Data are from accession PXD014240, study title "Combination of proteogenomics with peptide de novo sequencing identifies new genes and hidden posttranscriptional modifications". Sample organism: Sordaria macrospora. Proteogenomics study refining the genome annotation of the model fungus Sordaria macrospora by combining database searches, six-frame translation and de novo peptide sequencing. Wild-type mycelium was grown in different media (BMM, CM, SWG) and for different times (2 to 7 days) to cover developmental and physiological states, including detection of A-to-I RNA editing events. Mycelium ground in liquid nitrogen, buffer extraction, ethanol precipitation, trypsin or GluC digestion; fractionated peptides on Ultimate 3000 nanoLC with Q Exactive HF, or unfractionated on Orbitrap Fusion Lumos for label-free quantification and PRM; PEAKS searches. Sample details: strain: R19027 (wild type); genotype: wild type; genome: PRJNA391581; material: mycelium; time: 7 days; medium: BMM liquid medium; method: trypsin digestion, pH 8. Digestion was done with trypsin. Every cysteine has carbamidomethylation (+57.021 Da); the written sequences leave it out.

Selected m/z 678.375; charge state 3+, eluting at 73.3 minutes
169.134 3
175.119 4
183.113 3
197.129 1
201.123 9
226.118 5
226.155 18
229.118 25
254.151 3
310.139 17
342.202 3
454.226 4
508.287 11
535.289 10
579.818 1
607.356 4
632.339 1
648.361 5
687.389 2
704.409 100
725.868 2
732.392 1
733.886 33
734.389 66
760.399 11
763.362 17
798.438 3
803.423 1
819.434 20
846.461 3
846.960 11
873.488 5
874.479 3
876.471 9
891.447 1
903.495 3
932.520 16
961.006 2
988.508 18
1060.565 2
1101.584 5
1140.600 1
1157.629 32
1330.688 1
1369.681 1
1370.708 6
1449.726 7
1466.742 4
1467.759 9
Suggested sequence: IDIPKPPDPQLDPVGYLR
How sure: 0.99
Calculated monoisotopic mass: 2032.0993 Da; Share of listed intensity explained: 64%; Species: Sordaria macrospora
Labelled peaks: int PV-CO at 169.134, y(1)+ at 175.119, int PV at 197.129, a(2)+ at 201.123, int PQ at 226.118, int PK at 226.155, b(2)+ at 229.118, int PVG at 254.151, int PPD at 310.139, b(3)+ at 342.202, int DPQL at 454.226, y(4)+ at 508.287, int PKPPD at 535.289, y(5)+ at 607.356, int PKPPDP at 632.339, y(6)+ at 704.409, y(13)++ at 733.886, y(7)+ at 819.434, y(15)++ at 846.461, y(8)+ at 932.520, b(10)+ at 1101.584, y(10)-NH3+ at 1140.600, y(10)+ at 1157.629, y(13)-NH3+ at 1449.726